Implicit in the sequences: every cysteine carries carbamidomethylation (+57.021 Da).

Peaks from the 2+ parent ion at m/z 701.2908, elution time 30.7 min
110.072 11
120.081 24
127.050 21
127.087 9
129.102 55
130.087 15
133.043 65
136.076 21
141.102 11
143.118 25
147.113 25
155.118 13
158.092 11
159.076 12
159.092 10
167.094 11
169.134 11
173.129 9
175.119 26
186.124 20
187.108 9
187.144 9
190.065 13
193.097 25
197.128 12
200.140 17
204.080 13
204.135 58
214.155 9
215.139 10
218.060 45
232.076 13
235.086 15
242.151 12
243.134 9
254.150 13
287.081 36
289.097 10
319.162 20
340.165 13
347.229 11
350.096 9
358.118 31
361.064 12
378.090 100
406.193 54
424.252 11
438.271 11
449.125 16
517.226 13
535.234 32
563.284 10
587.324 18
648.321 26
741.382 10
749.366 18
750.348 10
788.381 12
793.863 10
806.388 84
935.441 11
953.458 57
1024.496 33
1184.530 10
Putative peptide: CGCAFGTLESDGK
Confidence: almost certain
Modified residues: only the fixed ones; Theoretical neutral mass: 1400.5701 Da; Matched intensity: 66%; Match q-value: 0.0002; Species: Equus caballus; Observed mass: 1400.567 Da
Fragment assignments:
110.072 11 n/a
120.081 24 immonium F
127.050 21 n/a
127.087 9 n/a
129.102 55 y(1)-H2O
130.087 15 y(1)-NH3
133.043 65 a(1)
136.076 21 n/a
141.102 11 n/a
143.118 25 n/a
147.113 25 y(1)
155.118 13 n/a
158.092 11 n/a
159.076 12 int. GT
159.092 10 n/a
167.094 11 n/a
169.134 11 n/a
173.129 9 n/a
175.119 26 n/a
186.124 20 y(2)-H2O
187.108 9 y(2)-NH3
187.144 9 int. TL-CO
190.065 13 a(2)
193.097 25 n/a
197.128 12 int. TL-H2O
200.140 17 n/a
204.080 13 int. CA-CO
204.135 58 y(2)
214.155 9 n/a
215.139 10 int. TL
218.060 45 b(2)
232.076 13 int. CA
235.086 15 n/a
242.151 12 n/a
243.134 9 int. LE
254.150 13 n/a
287.081 36 n/a
289.097 10 int. GCA
319.162 20 y(3)
340.165 13 n/a
347.229 11 n/a
350.096 9 a(3)
358.118 31 n/a
361.064 12 n/a
378.090 100 b(3)
406.193 54 y(4)
424.252 11 n/a
438.271 11 n/a
449.125 16 b(4)
517.226 13 y(5)-H2O
535.234 32 y(5)
563.284 10 n/a
587.324 18 n/a
648.321 26 y(6)
741.382 10 n/a
749.366 18 y(7)
750.348 10 n/a
788.381 12 y(8)-H2O
793.863 10 n/a
806.388 84 y(8)
935.441 11 y(9)-H2O
953.458 57 y(9)
1024.496 33 y(10)
1184.530 10 y(11)

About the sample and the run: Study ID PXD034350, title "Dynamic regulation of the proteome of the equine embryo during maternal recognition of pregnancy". The analysed material came from Equus caballus. Embryo samples concentrated on 10K Amicon filters, short SDS-PAGE, in-gel reduction, alkylation, LysC and trypsin digestion; nano-LC on a 50 cm C18 EasySpray column coupled to a Q Exactive HF-X, data-dependent acquisition, MaxQuant analysis. Conditions of this sample: material: embryo (conceptus). Enzyme: trypsin. How were the ions fragmented? By HCD.